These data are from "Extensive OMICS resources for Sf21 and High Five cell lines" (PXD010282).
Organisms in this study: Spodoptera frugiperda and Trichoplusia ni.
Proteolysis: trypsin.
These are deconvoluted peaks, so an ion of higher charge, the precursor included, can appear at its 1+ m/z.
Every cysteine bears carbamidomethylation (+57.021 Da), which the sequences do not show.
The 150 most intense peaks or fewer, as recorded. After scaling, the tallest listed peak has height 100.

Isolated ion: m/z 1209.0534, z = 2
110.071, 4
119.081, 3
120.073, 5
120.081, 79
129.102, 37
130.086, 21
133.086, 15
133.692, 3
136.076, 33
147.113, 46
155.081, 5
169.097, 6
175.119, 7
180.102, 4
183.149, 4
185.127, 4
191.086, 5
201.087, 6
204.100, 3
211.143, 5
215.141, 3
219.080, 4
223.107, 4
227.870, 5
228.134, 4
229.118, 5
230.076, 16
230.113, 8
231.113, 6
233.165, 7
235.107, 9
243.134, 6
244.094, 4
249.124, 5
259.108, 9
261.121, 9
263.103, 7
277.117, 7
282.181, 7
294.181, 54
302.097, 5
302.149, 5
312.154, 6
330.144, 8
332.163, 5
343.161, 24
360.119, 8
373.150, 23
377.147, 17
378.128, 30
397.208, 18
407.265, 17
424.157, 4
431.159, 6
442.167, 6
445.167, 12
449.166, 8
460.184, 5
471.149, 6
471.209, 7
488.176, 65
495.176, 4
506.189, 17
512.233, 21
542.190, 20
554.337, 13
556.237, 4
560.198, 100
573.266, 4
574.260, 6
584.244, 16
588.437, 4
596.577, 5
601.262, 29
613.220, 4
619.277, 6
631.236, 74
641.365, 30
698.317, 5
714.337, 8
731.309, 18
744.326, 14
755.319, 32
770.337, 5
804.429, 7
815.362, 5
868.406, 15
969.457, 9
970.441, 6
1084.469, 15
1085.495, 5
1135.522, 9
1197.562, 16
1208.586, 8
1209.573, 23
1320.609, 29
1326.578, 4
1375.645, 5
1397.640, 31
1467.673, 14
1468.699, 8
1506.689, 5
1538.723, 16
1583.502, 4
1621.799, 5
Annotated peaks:
147.113 y1+ +K
294.181 y2+ +F
407.265 y3+ +I
554.337 y4+ +F
641.365 y5+ +S
804.429 y6+ +Y
1135.522 y9+ +SDE
1320.609 y11+ +GQ
1467.673 y12+ +F
1538.723 y13+ +A
277.117 b2+ +EF
506.189 b4+ +ND
619.277 b5+ +L
129.102 y1-H2O+
130.086 y1-NH3+
259.108 b2-H2O+
373.150 b3-H2O+
488.176 b4-H2O+
601.262 b5-H2O+
249.124 a2+
332.163 int(LM[Oxidation]A)
343.161 int(NDL)
377.147 int(FND)
120.081 imm. F
136.076 imm. Y
Best match: EFNDLLM[Oxidation]AFGQSDEYSFIFK - secure, 99%
Chemical formula: C112H157N23O35S
Calculated mass: 2416.0933 Da
Bond coverage: 13 of 19